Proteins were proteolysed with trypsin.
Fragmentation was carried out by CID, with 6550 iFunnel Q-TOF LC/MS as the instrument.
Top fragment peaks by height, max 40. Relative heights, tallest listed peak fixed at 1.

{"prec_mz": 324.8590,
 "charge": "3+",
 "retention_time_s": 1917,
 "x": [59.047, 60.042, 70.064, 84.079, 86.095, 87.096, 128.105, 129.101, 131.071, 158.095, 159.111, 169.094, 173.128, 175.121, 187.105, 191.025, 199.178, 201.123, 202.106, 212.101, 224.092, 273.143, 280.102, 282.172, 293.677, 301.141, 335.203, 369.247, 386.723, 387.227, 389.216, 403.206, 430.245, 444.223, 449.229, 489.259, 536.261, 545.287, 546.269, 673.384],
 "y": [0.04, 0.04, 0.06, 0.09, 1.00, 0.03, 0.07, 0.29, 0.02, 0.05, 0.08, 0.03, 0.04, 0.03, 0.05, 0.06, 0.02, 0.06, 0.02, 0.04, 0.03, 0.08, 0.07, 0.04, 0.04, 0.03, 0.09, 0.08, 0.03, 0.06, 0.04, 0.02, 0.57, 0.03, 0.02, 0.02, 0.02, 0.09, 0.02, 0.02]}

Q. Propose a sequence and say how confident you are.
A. ISVKPSWR
ID confidence: 0.95

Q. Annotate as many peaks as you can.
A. 70.064: imm. P; 86.095: imm. L/I; 158.095: y1-NH3; 173.128: a2; 175.121: y1; 201.123: b2; 273.143: y4^2; 386.723: y6^2; 430.245: y7^2; 545.287: y4; 673.384: y5

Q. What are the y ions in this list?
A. y1, y4, y5, y6 and y7.

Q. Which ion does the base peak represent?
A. That's imm. L/I at m/z 86.095, in other words the immonium ion of leucine or isoleucine.